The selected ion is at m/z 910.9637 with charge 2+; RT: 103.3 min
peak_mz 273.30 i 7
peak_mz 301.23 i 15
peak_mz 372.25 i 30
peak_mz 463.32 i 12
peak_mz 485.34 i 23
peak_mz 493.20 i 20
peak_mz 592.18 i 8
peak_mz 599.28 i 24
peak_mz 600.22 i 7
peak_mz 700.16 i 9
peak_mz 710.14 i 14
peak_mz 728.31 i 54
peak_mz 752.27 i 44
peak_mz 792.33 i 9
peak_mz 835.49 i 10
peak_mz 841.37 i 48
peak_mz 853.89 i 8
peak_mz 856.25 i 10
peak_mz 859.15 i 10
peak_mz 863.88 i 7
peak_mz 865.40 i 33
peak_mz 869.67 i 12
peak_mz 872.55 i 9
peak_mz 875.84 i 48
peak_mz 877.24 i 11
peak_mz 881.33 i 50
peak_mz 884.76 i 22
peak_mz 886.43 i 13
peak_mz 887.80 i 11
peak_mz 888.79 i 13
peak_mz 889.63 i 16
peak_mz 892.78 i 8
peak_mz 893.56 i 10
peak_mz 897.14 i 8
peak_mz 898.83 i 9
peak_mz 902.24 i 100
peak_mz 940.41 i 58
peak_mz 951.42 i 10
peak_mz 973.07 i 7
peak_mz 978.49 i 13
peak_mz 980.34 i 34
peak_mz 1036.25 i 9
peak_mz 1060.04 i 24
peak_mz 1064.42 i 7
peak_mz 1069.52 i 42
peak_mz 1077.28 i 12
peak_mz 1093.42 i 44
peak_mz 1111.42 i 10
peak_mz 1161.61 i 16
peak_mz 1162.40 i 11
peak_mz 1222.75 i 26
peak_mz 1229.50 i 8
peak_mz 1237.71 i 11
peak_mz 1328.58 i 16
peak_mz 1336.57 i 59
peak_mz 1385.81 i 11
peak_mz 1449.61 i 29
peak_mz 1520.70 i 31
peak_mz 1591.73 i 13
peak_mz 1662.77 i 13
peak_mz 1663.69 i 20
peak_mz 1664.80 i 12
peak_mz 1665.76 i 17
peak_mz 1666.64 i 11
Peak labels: precursor-H2O²⁺ = 902.24, y11 = 1336.57, b7 = 940.41, b5 = 728.31, y7 = 881.33, b6 = 841.37, y9 = 1093.42, y6 = 752.27, b8 = 1069.52, y8 = 980.34, y13 = 1520.70, b2 = 372.25, y12 = 1449.61, b4 = 599.28, b3 = 485.34, y4 = 493.20, b10 = 1328.58, b1 = 301.23, b11 = 1385.81, b9 = 1229.50, y5 = 592.18, b4 iso1 = 600.22, a1 = 273.30
What it could be:
1) [+229.1629]-AALNELVEC[+57.0215]VGC[+57.0215]TR (0.99)
Modifications: a TMT 6/10/11-plex tag on the N-terminus, carbamidomethylation on C9 and carbamidomethylation on C12
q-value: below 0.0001
Protein: Serine/threonine-protein phosphatase 2A 56 kDa regulatory subunit beta isoform (Ppp2r5b, Q6PD28)
Protein positions: 105-118
Observed mass: 1819.913 Da
Order not fixed by the main ion series: C12-R14

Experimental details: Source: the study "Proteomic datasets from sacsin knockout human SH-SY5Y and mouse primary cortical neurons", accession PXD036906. The analysed material came from Mus musculus. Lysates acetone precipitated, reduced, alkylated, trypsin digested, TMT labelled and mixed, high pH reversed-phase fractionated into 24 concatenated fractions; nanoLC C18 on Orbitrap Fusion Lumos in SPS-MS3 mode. Protease for the digest: trypsin. Fragmentation mode: CID. The fragment scans are low resolution (about ±0.5 m/z).